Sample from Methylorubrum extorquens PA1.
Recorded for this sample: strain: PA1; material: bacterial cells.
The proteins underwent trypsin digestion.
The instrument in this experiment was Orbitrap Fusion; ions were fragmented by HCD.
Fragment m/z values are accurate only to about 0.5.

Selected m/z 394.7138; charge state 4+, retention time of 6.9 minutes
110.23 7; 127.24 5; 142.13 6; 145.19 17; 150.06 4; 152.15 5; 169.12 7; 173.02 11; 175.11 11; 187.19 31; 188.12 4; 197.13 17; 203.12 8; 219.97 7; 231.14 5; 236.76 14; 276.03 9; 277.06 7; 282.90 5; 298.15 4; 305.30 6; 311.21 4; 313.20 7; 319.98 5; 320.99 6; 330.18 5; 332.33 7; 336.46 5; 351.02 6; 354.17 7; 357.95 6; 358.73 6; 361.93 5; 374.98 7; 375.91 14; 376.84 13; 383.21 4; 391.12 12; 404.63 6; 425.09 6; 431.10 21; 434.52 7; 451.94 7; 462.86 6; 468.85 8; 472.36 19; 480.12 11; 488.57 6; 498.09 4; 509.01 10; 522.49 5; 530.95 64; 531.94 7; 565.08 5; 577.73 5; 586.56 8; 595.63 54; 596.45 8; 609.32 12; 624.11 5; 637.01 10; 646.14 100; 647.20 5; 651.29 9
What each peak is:
m/z 175.11: y1 +R
m/z 276.03: y2 +T
m/z 472.36: y4 +PV
m/z 236.76: y4(2+)
m/z 609.32: y5 +H
m/z 480.12: y8(2+) +GHR
m/z 530.95: y9(2+) +T
m/z 595.63: y10(2+) +E
m/z 646.14: y11(2+) +T
m/z 431.10: y11(3+)
m/z 468.85: y12(3+) +L
m/z 173.02: b2 +AT
m/z 651.29: b12(2+)
m/z 637.01: y11-H2O(2+)
Candidate: ATLTETGHRHPVTR (99%)
Mods: none
Precursor error: -1.0 ppm
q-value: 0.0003
Order not shown by the fragments: A1-T2, G7-R9, P11-V12